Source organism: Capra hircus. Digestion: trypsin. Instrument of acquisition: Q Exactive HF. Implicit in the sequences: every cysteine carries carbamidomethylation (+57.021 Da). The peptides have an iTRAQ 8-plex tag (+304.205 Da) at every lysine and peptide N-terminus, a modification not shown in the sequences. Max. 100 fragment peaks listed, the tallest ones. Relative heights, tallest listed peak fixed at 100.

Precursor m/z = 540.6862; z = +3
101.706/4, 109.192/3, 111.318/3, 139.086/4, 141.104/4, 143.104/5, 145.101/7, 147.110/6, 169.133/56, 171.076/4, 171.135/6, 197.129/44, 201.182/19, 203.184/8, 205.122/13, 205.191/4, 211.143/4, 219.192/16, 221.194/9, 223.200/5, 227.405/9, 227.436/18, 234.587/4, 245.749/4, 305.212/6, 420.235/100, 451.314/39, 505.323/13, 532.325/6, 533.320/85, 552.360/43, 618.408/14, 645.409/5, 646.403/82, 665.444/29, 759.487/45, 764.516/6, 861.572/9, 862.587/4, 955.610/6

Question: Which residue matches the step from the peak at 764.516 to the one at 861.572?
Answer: A residue mass of 97.053, that of proline (P), matches the observed gap of 97.056.

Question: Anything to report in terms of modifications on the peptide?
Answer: No, there is none to report.

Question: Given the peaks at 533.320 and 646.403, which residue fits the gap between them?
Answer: gap=113.083; residue=leucine or isoleucine (L/I); residue mass=113.084

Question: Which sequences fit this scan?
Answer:
- DILLPVITK (0.99)

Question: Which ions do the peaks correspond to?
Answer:
- y1, 451.314
- y2, 552.360
- y3, 665.444
- y4, 764.516
- y5, 861.572
- b1, 420.235
- b2, 533.320
- b3, 646.403
- b4, 759.487
- b6, 955.610
- a2, 505.323
- a3, 618.408
- int(PV-CO), 169.133
- int(PV), 197.129
- int(LP), 211.143
- whole tag, 305.212

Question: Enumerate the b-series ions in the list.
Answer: b1, b2, b3, b4 and b6.